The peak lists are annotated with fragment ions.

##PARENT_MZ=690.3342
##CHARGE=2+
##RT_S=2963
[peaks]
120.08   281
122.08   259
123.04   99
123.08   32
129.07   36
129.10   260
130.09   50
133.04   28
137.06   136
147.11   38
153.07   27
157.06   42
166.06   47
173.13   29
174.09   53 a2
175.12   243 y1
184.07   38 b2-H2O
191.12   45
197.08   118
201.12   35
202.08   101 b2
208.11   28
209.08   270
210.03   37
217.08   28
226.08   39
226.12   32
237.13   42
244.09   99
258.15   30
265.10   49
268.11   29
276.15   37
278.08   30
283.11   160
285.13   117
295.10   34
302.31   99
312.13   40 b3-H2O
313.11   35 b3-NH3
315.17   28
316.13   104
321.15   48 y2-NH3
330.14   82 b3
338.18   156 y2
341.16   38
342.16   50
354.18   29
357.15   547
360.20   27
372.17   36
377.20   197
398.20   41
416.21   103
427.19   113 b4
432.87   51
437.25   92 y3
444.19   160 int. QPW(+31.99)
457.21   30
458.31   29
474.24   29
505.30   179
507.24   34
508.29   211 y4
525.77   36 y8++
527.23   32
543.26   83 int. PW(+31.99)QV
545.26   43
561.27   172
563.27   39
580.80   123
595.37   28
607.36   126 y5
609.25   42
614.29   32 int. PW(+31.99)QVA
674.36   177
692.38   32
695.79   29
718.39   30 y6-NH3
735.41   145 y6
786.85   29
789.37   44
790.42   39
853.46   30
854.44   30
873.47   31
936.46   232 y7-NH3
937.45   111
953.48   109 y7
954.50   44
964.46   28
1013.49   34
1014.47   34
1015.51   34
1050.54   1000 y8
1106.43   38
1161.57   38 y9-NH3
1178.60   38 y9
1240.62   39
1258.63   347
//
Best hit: NSQPW(+31.99)QVAVYR
Confidence in the match: very likely, 90%
Modifications: dioxidation on W5
Elemental formula: C61H90N18O19
Theoretical neutral mass: 1378.6630 Da
Matched intensity: 35%
Backbone bonds with an ion: 9 of 10
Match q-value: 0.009
Stretches of unproven order: N1-S2

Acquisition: Sampled organism(s): Mus musculus. Sample conditions: material: urine; treatment: untreated (before hormone pellet); time: 0 weeks. The digest was prepared with trypsin. How were the spectra acquired? On Q Exactive, using HCD.